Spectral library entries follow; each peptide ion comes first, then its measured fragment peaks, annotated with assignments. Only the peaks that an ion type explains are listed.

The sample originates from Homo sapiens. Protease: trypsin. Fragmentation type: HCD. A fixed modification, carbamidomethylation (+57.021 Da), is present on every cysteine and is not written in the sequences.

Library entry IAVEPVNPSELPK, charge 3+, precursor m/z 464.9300
129.1024|18% y1-H2O
130.0866|8% y1-NH3
143.1178|10% internal AV-CO
147.1129|20% y1
157.1336|24% a2
169.1336|28% internal PV-CO
171.1129|14% internal AV
183.1496|7% internal LP-CO
185.0930|7% internal PS
185.1285|39% b2
197.1286|21% internal PV
201.1236|12% internal VE-CO
211.1442|9% internal LP
226.1548|15% y2-H2O
227.1022|9% internal EP
229.1183|19% internal VE
244.1656|63% y2
284.1969|25% b3
296.1243|11% internal PSE-H2O
300.1556|10% internal AVE
311.1715|19% internal PVN
314.1350|24% internal PSE
326.1705|28% internal VEP
335.6919|50% y6^2
357.2502|14% y3
385.2470|8% a4
413.2395|45% b4
427.2191|24% internal PSEL
468.2864|7% y4-H2O
486.2930|9% y4
490.7762|6% y9^2
510.2924|30% b5
573.3244|24% y5
609.3595|13% b6
670.3771|100% y6
784.4210|34% y7
980.5443|7% y9
Reliability: 0.99